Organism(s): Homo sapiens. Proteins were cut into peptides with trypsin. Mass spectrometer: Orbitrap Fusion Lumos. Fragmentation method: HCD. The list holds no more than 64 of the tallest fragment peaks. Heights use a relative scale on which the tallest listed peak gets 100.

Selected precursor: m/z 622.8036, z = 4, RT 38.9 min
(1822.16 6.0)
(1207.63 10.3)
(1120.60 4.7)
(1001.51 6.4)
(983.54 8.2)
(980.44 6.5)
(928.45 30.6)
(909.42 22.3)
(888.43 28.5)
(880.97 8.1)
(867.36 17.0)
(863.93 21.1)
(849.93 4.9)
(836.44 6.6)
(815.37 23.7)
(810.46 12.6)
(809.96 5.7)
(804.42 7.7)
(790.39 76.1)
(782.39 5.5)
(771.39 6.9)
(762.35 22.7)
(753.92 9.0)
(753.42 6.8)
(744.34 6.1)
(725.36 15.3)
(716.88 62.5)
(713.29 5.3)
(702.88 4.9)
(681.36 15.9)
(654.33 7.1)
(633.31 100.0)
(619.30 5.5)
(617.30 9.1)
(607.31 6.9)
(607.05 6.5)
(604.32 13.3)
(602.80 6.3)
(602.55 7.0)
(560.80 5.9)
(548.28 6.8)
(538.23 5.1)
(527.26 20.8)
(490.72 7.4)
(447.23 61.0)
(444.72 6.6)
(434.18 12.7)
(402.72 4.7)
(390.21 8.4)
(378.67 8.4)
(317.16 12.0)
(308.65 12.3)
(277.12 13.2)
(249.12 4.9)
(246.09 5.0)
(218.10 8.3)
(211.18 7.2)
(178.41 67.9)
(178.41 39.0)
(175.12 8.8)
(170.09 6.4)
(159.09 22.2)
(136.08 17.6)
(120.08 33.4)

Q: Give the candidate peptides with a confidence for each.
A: {"NFRPAGGAVLHSPGAM[+15.9949]FEWGSQR": "99%"}

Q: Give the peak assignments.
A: 175.12 is y1 | 390.21 is y3 | 447.23 is y4 | 633.31 is y5 | 317.16 is y5²⁺ | 762.35 is y6 | 909.42 is y7 | 771.39 is b8 | 983.54 is b10 | 1120.60 is b11 | 560.80 is b11²⁺ | 1207.63 is b12 | 604.32 is b12²⁺ | 681.36 is b14²⁺ | 716.88 is b15²⁺ | 790.39 is b16²⁺ | 527.26 is b16³⁺ | 863.93 is b17²⁺ | 928.45 is b18²⁺ | 619.30 is b18³⁺ | 308.65 is y5-NH3²⁺ | 744.34 is y6-H2O | 249.12 is internal-FE-CO | 277.12 is internal-FE | 120.08 is F immonium | 159.09 is W immonium

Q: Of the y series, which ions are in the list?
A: y1, y3, y4, y5, y6 and y7.

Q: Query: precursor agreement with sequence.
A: From the calculated m/z, 622.8039, an error of -0.5 ppm follows.